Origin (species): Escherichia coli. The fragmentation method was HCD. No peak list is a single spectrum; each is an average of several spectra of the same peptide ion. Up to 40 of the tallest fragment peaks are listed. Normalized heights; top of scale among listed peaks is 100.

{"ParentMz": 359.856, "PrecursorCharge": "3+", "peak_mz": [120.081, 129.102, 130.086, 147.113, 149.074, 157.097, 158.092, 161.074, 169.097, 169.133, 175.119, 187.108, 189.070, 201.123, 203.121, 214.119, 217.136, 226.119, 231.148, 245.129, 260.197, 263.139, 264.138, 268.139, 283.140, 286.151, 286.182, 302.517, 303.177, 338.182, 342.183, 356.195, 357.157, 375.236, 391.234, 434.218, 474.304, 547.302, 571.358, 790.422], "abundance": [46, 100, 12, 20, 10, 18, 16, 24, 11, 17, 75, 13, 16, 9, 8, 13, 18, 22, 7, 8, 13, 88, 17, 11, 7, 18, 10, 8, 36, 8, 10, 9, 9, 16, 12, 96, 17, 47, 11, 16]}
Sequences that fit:
  GMVGSVLMQR: 0.99
PTMs: none
Formula: C44H80N14O13S2
Source protein: Aspartate-semialdehyde dehydrogenase (asd, P0A9Q9)
Ion assignments:
434.218: y3
175.119: y1
547.302: y4
303.177: y2
161.074: a2
286.151: y2-NH3
158.092: y1-NH3
189.070: b2
790.422: y7